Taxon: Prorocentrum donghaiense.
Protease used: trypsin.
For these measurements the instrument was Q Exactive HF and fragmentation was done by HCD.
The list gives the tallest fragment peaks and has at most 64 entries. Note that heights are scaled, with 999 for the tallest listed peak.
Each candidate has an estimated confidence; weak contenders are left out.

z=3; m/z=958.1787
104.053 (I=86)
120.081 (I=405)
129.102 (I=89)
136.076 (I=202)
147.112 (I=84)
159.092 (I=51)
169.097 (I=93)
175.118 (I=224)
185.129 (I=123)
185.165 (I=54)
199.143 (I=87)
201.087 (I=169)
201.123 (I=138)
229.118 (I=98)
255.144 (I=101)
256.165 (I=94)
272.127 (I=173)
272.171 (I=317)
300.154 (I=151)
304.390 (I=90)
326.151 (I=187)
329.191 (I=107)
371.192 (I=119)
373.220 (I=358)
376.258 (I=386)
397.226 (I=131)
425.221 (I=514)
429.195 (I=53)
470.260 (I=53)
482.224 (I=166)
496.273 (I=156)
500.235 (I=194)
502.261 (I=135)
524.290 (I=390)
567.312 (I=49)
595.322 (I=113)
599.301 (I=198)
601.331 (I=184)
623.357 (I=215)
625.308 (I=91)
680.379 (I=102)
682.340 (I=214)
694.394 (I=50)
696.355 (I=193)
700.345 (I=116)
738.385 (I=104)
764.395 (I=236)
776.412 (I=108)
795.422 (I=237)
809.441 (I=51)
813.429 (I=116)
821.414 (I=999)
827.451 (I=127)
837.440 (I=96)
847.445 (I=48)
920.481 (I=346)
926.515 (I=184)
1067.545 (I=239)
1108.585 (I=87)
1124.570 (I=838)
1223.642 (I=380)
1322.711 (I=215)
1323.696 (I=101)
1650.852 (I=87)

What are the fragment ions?
175.12 (y1); 272.17 (y2); 373.22 (y3); 502.26 (y4); 601.33 (y5); 764.40 (y6); 821.41 (y7); 920.48 (y8); 1067.55 (y9); 1124.57 (y10); 1322.71 (y12); 229.12 (b2); 300.15 (b3); 429.20 (b4); 500.24 (b5); 599.30 (b6); 700.35 (b7); 813.43 (b8); 926.52 (b9); 1223.64 (b12); 255.14 (y2-NH3); 482.22 (b5-H2O); 682.34 (b7-H2O); 795.42 (b8-H2O); 1108.59 (b11-H2O); 201.12 (a2); 169.10 (internal AP); 199.14 (internal VV); 201.09 (internal AE); 256.17 (internal VVG); 326.15 (internal PPM); 371.19 (internal VAEA); 425.22 (internal PPMV); 524.29 (internal PPMVV); 623.36 (internal PPMVVV); 104.05 (imm. M); 120.08 (imm. F); 136.08 (imm. Y)

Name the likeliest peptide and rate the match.
EVAEAVTILEAPPMVVVGFVGYVETPR
Match probability: 99%

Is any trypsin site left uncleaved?
The peptide contains none.